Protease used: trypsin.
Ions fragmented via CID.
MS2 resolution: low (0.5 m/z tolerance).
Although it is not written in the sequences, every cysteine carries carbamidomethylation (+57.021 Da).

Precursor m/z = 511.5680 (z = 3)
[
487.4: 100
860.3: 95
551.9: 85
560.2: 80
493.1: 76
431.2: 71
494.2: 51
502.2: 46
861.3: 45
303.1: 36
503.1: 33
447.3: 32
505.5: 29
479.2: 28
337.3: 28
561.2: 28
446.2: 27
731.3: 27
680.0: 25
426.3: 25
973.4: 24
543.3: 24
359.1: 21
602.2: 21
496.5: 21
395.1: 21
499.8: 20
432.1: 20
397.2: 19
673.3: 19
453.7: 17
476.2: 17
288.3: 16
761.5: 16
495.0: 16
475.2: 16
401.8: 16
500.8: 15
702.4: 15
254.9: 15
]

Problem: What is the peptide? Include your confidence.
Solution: M[+15.9949]PEEVEELEQQR (high, 99%)

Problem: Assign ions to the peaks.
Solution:
b8++: 487.4
b7: 860.3
b9++: 551.9
y4: 560.2
y3: 431.2
b7 13C: 861.3
y2: 303.1
y5++: 337.3
y4 13C: 561.2
b6: 731.3
b11++: 680.0
b8: 973.4
b5: 602.2
y3 13C: 432.1
y5: 673.3
y6++: 401.8

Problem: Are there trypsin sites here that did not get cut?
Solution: Zero missed sites.

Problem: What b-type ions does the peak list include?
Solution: b5, b6, b7, b8, b9 and b11.

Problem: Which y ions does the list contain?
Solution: y2, y3, y4, y5 and y6.

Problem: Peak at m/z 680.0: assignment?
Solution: m/z 680.0 is labelled b11++, which refers to the first 11 residues (MPEEVEELEQQ), charge 2+.